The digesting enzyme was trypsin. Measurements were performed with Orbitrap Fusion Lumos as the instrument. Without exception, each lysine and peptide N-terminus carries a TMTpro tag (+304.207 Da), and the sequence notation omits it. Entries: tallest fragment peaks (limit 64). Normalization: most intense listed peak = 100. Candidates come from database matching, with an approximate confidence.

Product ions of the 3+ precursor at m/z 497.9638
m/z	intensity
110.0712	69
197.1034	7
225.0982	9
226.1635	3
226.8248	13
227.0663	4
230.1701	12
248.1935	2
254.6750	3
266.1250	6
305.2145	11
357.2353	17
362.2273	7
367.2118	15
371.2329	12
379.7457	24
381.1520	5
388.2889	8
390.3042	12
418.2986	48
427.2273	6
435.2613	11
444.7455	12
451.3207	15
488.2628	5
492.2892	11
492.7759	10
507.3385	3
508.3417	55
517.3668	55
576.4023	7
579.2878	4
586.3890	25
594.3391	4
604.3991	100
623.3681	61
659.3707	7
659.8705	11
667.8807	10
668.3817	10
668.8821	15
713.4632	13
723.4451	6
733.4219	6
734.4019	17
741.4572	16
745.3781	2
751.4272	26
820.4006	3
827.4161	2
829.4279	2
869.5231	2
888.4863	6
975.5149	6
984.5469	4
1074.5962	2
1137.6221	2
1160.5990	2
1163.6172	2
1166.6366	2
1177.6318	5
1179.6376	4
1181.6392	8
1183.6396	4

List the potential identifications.
LVSHQDGK
Confidence in the match: near certain, 99%

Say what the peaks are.
451.3207 y1 | 226.1635 y1^2 | 508.3417 y2 | 254.6750 y2^2 | 623.3681 y3 | 751.4272 y4 | 888.4863 y5 | 444.7455 y5^2 | 975.5149 y6 | 488.2628 y6^2 | 1074.5962 y7 | 418.2986 b1 | 517.3668 b2 | 604.3991 b3 | 741.4572 b4 | 371.2329 b4^2 | 869.5231 b5 | 435.2613 b5^2 | 984.5469 b6 | 492.7759 b6^2 | 733.4219 y4-H2O | 734.4019 y4-NH3 | 367.2118 y4-H2O^2 | 586.3890 b3-H2O | 723.4451 b4-H2O | 362.2273 b4-H2O^2 | 390.3042 a1 | 576.4023 a3 | 713.4632 a4 | 492.2892 precursor-NH3^3 | 197.1034 internal-SH-CO | 225.0982 internal-SH | 266.1250 internal-HQ | 381.1520 internal-HQD | 110.0712 immonium H | 305.2145 cleaved tag

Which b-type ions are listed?
b1, b2, b3, b4, b5 and b6.

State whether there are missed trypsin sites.
Zero missed sites.

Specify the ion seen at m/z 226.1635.
m/z 226.1635 is assigned as y1^2, that is, the last residue (K), charge 2+.